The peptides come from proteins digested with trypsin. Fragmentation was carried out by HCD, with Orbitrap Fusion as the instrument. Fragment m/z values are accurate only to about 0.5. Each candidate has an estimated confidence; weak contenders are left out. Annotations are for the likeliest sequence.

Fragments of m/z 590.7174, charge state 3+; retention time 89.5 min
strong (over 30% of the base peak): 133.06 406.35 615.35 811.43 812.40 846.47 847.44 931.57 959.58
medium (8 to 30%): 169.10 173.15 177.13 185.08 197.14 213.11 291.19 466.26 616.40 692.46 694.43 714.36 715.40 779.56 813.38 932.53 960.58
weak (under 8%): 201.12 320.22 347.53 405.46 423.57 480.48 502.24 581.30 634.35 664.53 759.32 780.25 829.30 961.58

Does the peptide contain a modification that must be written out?
No, none.

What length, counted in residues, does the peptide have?
Length: 16 residues.

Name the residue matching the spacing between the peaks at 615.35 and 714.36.
The residue mass of valine (V) is 99.07, which matches the gap of 99.01.

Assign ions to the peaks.
- y4, 502.24
- y5, 615.35
- y6, 714.36
- y7, 811.43
- y7++, 406.35
- y14++, 779.56
- b2, 213.11
- b6, 692.46
- b8, 846.47
- b9, 959.58
- b9++, 480.48
- a2, 185.08
- a6, 664.53
- y5 M+1, 616.40
- y6 M+1, 715.40
- y7 M+1, 812.40
- b8 M+1, 847.44
- b9 M+1, 960.58

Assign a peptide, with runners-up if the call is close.
IVIRPLPGLPVIRDLV 99%

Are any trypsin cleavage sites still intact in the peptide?
Missed sites: 1, after R13.